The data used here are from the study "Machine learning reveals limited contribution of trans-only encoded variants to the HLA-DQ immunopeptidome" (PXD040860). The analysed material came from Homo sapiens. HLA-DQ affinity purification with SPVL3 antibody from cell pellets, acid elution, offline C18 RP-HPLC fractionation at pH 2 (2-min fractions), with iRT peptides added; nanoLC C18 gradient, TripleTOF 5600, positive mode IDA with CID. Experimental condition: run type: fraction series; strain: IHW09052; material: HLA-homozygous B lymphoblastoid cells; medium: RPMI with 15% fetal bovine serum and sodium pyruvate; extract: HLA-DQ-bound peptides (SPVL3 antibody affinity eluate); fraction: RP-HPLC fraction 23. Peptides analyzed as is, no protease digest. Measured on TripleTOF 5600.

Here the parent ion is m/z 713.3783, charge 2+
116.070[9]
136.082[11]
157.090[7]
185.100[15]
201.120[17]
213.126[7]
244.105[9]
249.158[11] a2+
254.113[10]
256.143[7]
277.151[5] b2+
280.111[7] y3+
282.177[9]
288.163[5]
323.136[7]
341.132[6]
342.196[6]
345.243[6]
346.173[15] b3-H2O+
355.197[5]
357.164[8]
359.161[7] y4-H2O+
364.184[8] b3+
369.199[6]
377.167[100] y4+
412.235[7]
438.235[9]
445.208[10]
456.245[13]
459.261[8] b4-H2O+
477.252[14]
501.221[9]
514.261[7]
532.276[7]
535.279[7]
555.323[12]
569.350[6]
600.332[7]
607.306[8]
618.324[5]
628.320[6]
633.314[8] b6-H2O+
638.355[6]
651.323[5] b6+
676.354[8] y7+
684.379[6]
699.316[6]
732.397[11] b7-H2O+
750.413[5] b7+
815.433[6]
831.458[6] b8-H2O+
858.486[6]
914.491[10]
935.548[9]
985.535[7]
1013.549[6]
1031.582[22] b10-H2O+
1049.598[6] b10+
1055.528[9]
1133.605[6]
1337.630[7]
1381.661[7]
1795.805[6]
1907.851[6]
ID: LYSLSSVVTVPSSS (90%)
Chemical formula: C63H104N14O23
Calculated mass: 1424.7399 Da
Intensity explained: 38%
Precursor neutral mass: 1424.742 Da
Residues whose order the peaks leave open: L1-Y2, L4-S6, V8-V10